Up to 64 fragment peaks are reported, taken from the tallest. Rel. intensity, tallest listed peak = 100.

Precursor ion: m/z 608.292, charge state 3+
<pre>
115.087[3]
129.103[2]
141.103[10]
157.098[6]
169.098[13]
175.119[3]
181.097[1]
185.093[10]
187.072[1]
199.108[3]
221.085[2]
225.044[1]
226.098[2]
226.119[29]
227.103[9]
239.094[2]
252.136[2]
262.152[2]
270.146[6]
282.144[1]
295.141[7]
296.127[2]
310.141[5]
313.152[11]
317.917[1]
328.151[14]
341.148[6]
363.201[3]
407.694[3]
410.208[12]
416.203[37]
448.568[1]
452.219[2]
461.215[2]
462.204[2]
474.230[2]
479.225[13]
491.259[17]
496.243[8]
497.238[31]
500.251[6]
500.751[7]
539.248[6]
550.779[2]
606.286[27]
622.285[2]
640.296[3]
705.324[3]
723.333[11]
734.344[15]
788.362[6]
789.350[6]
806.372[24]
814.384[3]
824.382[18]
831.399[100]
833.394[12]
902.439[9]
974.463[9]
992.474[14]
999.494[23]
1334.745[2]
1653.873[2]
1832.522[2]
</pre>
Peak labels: 175.119 y1, 262.152 y2, 363.201 y3, 491.259 y4, 606.286 y5, 734.344 y6, 831.399 y7, 416.203 y7(2+), 902.439 y8, 999.494 y9, 500.251 y9(2+), 550.779 y10(2+), 185.093 b2, 282.144 b3, 410.208 b4, 497.238 b5, 723.333 b7, 824.382 b8, 992.474 b10, 474.230 y4-NH3, 407.694 y7-NH3(2+), 479.225 b5-H2O, 705.324 b7-H2O, 806.372 b8-H2O, 974.463 b10-H2O, 157.098 a2, 141.103 int(PA-CO), 169.098 int(PA), 181.097 int(TP-H2O), 199.108 int(TP), 226.119 int(PQ), 227.103 int(PE), 252.136 int(TPA-H2O), 270.146 int(TPA), 295.141 int(SPQ-H2O), 310.141 int(PET-H2O), 313.152 int(SPQ), 328.151 int(PET), 341.148 int(PQN[Deamidated]), 496.243 int(PETPA), 539.248 int(PQSPE), 640.296 int(PQSPET), 500.751 y9(2+) 13C
Sequence: PSPQSPETPAPQN[Deamidated]QTSR (confident)
Mods: deamidation on N13
Monoisotopic mass: 1821.8493 Da
Share of listed intensity explained: 90%
Protein: Protein Z-dependent protease inhibitor (SERPINA10, Q9UK55)
Neutral mass: 1821.854 Da
Order taken from the database: P1-S2, P6-E7

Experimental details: organism=Homo sapiens. Ions fragmented via HCD.